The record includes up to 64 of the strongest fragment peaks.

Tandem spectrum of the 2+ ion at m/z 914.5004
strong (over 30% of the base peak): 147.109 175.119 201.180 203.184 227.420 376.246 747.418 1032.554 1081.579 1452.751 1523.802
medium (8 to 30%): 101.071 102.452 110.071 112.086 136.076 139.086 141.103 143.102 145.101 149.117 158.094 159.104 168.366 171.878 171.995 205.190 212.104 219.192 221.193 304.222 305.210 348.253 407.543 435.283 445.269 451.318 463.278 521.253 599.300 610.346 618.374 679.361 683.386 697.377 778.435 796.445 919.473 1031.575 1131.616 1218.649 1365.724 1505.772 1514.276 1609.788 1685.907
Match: [+304.2054]-ASFSVLGDILGSAMR (99%)
Mods: an iTRAQ 8-plex tag on the N-terminus
Chemical formula: C73[13C]7H134N21[15N]O24S
Bond coverage: 9 of 14
Precursor neutral mass: 1826.986 Da
Residues the ladder does not order: G7-D8, G11-M14
Interpreted peaks:
mz,ion
112.09,imm R-NH3
158.09,y1-NH3
175.12,y1
305.21,intact tag
348.25,a1
376.25,b1
435.28,a2
445.27,b2-H2O
463.28,b2
521.25,y5
610.35,b3
679.36,b4-H2O
697.38,b4
747.42,y7
778.44,b5-H2O
796.45,b5
919.47,y9
1032.55,y10
1081.58,b8
1131.62,y11
1218.65,y12
1365.72,y13
1452.75,y14

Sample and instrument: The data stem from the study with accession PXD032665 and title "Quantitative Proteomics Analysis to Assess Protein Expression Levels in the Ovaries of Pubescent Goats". The biological material was derived from Capra hircus. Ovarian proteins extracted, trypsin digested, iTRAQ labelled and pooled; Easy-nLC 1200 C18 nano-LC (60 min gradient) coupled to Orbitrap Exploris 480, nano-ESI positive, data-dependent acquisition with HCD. Digestion was done with trypsin.